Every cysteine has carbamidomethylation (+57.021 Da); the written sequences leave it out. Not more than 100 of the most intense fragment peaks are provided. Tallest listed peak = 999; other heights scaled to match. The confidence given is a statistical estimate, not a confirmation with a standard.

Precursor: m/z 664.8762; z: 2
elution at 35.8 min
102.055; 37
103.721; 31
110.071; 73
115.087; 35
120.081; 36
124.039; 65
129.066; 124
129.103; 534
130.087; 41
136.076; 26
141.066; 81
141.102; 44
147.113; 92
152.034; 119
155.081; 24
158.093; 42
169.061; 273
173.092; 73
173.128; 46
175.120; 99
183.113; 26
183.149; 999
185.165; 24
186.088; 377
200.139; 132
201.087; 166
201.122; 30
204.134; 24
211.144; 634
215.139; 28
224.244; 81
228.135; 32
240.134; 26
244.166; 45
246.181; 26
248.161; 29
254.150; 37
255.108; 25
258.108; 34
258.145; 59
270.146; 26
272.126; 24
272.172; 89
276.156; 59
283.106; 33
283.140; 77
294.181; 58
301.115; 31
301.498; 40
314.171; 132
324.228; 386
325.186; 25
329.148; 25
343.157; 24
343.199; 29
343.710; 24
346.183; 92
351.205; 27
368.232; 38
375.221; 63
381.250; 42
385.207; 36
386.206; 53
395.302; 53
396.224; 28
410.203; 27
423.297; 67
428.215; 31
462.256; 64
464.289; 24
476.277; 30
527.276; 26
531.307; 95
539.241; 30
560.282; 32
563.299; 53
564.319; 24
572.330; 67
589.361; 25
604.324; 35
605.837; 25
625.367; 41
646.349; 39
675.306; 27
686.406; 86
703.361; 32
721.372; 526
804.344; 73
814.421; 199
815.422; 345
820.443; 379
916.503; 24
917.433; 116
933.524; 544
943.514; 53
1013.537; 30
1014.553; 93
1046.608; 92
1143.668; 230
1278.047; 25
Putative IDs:
#1 GQPILVGTTSVEK (prob. 99%)
Chemical formula: C58H101N15O20
Explained intensity: 43%
From protein: Protein translocase subunit SecA (secA, A0ABY6I8V9)
Position in protein: 441-453
Taxon: Streptomyces peucetius
Order not shown by the fragments: G1-Q2, G7-T8
Peaks accounted for: 933.52 y(9); 129.10 y(1)-H2O; 721.37 y(7); 324.23 PIL internal; 820.44 y(8); 186.09 b(2); 169.06 b(2)-NH3; 1143.67 y(11); 1046.61 y(10); 147.11 y(1); 283.14 b(3); 423.30 PILV internal; 572.33 y(11)^2; 462.26 y(4); 375.22 y(3); 276.16 y(2); 258.15 y(2)-H2O; 563.30 y(5); 158.09 a(2); 130.09 y(1)-NH3; 646.35 y(6)-H2O; 368.23 a(4); 102.06 immonium E; 703.36 y(7)-H2O; 396.22 b(4); 916.50 y(9)-NH3
Probably mixed in: ADGGIIEDVDGNR (2+), giving 175.12 y(1); 301.12 b(4); 346.18 y(3); 560.28 y(5); 675.31 y(6); 804.34 y(7); 917.43 y(8)

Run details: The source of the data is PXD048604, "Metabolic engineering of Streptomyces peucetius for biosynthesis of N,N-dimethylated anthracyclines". This one is from Streptomyces peucetius subsp. caesius. The peptides come from proteins digested with trypsin. MS2 spectra: HCD, acquired on Q Exactive HF.